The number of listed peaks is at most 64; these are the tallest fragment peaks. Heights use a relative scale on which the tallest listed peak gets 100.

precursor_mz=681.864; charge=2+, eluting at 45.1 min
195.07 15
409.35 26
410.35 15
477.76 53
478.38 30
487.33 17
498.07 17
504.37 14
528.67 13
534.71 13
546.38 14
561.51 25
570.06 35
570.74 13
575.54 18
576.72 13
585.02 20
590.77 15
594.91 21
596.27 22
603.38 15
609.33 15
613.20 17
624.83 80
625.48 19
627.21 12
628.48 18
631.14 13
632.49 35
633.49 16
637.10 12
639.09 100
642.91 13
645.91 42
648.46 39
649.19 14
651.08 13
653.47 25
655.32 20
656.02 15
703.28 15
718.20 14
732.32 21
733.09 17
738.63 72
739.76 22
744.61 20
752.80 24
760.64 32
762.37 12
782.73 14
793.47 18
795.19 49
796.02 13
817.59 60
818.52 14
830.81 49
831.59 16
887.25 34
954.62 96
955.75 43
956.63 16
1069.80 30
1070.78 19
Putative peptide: GHVDHGKSTLVGR (very strong, 99%)
Modified residues: none; Calculated monoisotopic mass: 1361.7164 Da; Cleavages seen: 7 of 12; Cleavage: one end was not made by the enzyme; Stretches of unproven order: S8-R13
What each peak is: 632.49 y6, 760.64 y7 +K, 817.59 y8 +G, 954.62 y9 +H, 477.76 y9^2, 1069.80 y10 +D, 585.02 y11^2 +V, 653.47 y12^2 +H, 195.07 b2 +GH, 409.35 b4 +VD, 546.38 b5 +H, 603.38 b6 +G, 633.49 y6 M+1, 955.75 y9 M+1, 1070.78 y10 M+1

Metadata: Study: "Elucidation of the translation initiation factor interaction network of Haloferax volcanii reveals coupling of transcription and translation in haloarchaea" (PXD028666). Species of origin: Haloferax volcanii. The study maps the protein-protein interaction network of archaeal translation initiation factors and RNA polymerase subunits in Haloferax volcanii. N-terminally His6-tagged baits were overproduced in deletion or wild-type strains, affinity isolated under high salt, and co-isolated proteins identified by LC-MS/MS, with DHFR-overproducing and empty-vector strains as negative controls, in three biological replicates. Recorded for this sample: material: cytoplasmic extract, nickel affinity eluate; extract: His6-tag co-affinity isolation, tryptic digest. Digestion of the proteins employed trypsin. Mass spectrometer: LTQ Orbitrap Velos. Fragmentation method: CID. Fragment m/z values are accurate only to about 0.5.